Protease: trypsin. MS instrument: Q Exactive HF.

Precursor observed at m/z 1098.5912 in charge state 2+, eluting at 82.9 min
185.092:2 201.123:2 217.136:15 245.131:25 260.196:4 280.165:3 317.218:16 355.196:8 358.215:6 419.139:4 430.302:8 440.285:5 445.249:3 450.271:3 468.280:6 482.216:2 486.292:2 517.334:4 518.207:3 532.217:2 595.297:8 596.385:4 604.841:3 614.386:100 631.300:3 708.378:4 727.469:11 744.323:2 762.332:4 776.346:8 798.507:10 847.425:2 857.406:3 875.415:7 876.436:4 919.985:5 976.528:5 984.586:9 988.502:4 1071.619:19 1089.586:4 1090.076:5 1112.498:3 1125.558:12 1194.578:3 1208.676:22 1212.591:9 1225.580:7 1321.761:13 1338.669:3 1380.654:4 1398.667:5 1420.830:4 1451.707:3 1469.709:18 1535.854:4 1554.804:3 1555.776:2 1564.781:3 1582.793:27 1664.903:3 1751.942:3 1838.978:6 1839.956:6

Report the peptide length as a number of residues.
Length: 20 residues.

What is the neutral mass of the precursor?
The neutral mass is 2195.168 Da, from (m/z − 1.00728) × 2.

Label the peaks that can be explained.
y6 = 614.386, b14 = 1582.793, b2 = 245.131, y11 = 1208.676, y10 = 1071.619, b13 = 1469.709, y3 = 317.218, a2 = 217.136, y12 = 1321.761, b10 = 1125.558, y7 = 727.469, y8 = 798.507, b11 = 1212.591, y9 = 984.586, b7 = 776.346, int. PSLG = 355.196, y4 = 430.302, b8 = 875.415, b3 = 358.215, int. PSLGL = 468.280, parent-NH3^2+ = 1090.076, y18^2+ = 976.528, y17^2+ = 919.985, b12 = 1398.667, y2 = 260.196, y5 = 517.334, y14 = 1535.854, b9 = 988.502, b12-H2O = 1380.654, int. SSED = 419.139, y13 = 1420.830, parent-H2O^2+ = 1089.586, b14-H2O = 1564.781, b13-H2O = 1451.707, b8-H2O = 857.406, y16 = 1751.942, a14 = 1554.804, y15 = 1664.903, b11-H2O = 1194.578, y11^2+ = 604.841, b4 = 445.249, int. HSWA = 482.216, int. IS = 201.123, int. PS = 185.092, a8 = 847.425

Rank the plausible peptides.
MLISSEDVLHSWAIPSLGLK (99%)

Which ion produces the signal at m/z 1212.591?
The peak at m/z 1212.591 is b11: the first 11 residues (MLISSEDVLHS), charge 1+.

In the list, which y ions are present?
y2, y3, y4, y5, y6, y7, y8, y9, y10, y11, y12, y13, y14, y15, y16, y17 and y18.

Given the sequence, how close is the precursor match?
The calculated m/z is 1098.5903, so the error is +0.8 ppm.